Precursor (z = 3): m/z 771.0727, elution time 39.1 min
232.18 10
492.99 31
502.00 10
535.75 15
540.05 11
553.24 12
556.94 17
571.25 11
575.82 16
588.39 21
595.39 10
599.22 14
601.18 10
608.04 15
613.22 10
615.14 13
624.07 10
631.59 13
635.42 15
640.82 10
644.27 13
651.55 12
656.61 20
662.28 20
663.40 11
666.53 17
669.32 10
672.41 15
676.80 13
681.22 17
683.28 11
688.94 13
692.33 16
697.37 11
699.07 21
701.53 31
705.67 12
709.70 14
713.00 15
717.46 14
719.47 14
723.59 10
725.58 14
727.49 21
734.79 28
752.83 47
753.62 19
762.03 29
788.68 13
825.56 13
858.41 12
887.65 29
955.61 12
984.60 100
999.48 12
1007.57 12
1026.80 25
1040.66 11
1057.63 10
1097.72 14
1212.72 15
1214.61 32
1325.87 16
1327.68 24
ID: C[Carbamidomethyl]VNQC[Carbamidomethyl]PVKIDIPWINTVVR [firm]
Monoisotopic mass: 2310.1977 Da | Mass error: -0.6 ppm | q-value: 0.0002 | Measured neutral mass: 2310.196 Da
Annotated peaks: a2 (232.18), y8++ (492.99), y5 (588.39), b10++ (608.04), b5-H2O (644.27), b5 (662.28), y6 (701.53), b12++ (713.00), y12++ (727.49), y14++ (825.56), b7 (858.41), y7 (887.65), y8 (984.60), y17++ (1026.80), y9 (1097.72), y10 (1212.72), b10 (1214.61), y11 (1325.87), b11 (1327.68)

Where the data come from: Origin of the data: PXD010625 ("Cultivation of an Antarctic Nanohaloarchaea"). Cleavage enzyme: trypsin. The data come from Orbitrap Fusion Lumos. Low-resolution MS/MS; allow 0.5 m/z on fragment masses.